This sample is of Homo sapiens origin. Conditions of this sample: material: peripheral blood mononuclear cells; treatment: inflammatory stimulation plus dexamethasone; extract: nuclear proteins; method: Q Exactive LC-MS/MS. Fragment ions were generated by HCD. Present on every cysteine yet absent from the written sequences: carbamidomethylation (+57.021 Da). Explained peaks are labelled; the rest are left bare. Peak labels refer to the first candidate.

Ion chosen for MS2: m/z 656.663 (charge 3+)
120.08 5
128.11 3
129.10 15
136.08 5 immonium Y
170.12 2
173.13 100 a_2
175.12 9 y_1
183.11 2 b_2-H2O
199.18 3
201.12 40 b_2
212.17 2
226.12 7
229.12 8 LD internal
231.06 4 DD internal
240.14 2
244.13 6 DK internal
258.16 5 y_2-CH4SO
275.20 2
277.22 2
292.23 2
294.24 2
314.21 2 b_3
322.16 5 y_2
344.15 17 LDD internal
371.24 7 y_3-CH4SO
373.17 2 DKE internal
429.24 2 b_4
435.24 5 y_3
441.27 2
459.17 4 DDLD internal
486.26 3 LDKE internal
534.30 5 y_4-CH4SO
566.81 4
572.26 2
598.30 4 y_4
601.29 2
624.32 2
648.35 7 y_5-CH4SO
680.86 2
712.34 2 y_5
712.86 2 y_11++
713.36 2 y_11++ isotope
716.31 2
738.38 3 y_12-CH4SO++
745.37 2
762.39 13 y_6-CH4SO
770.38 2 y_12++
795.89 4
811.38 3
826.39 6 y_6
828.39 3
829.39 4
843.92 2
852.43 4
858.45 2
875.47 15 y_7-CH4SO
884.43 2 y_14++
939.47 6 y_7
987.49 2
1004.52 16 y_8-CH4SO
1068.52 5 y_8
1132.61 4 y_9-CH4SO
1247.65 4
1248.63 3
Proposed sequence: SLLDDLDKELNNYIM(+15.99)R
Posterior probability: 99%
Modified residues: oxidation on M15
Matched intensity: 77%
Bonds covered: 12 of 15
From protein: Nucleolar protein 58 (NOP58, Q9Y2X3)
Protein positions: 167-182
Organism: Homo sapiens
Order not shown by the fragments: S1-L2, L6-K8